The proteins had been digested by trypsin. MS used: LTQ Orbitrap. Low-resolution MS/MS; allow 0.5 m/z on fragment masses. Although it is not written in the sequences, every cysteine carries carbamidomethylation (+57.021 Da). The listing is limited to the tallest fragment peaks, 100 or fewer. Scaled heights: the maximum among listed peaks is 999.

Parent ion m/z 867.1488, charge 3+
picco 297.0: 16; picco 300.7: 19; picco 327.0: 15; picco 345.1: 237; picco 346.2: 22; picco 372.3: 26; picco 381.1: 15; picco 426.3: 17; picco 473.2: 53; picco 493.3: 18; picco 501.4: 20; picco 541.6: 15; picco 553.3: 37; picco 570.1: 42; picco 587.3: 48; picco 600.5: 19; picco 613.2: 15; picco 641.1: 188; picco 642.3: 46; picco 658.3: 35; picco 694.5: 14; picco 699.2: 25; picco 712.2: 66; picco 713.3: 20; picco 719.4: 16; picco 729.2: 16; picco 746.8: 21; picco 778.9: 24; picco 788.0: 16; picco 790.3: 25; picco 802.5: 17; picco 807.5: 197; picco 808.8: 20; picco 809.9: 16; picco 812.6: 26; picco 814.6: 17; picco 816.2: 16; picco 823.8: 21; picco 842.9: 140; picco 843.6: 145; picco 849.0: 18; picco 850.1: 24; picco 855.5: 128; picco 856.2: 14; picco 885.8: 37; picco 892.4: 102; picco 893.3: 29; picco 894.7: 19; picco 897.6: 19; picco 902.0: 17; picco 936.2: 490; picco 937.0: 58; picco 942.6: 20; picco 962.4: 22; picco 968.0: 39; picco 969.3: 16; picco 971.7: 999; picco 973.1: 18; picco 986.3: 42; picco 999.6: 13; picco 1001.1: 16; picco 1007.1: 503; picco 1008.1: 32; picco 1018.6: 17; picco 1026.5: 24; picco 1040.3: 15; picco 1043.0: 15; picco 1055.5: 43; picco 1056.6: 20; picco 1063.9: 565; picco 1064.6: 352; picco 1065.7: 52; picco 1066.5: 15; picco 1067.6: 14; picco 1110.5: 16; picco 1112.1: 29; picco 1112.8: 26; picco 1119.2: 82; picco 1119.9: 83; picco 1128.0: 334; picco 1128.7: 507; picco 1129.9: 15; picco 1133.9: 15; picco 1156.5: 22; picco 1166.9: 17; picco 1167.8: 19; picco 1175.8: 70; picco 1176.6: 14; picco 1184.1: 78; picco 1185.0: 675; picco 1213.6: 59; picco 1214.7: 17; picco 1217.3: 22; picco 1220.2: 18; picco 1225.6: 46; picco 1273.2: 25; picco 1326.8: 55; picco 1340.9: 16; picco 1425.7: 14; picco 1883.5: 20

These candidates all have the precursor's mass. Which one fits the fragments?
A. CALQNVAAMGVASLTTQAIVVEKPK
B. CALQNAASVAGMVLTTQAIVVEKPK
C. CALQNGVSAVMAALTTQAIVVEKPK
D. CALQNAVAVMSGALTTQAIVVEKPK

B fits best. The matched b and y ions number 18 for A, 31 for B, 20 for C and 20 for D.

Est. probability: 0.99
Interpreted peaks:
971.7 → y19^2
1185.0 → y23^2
1063.9 → y21^2
1007.1 → y20^2
936.2 → y18^2
1128.0 → y22^2
345.1 → b3
807.5 → y15^2
641.1 → b6-NH3
842.9 → y16^2
892.4 → y17^2
1119.9 → y22-NH3^2
1119.2 → y22-H2O^2
1175.8 → y23-H2O^2
1213.6 → y11
1326.8 → y12
473.2 → b4
587.3 → b5
642.3 → b6-NH3 13C
570.1 → b5-NH3
986.3 → b10
658.3 → b6
1112.8 → y10
372.3 → y3
812.6 → y7
699.2 → y6
790.3 → y23^3
778.9 → y14^2
1026.5 → b11-NH3
850.1 → b17-H2O^2
1156.5 → b12-H2O
501.4 → y4
1214.7 → y11 13C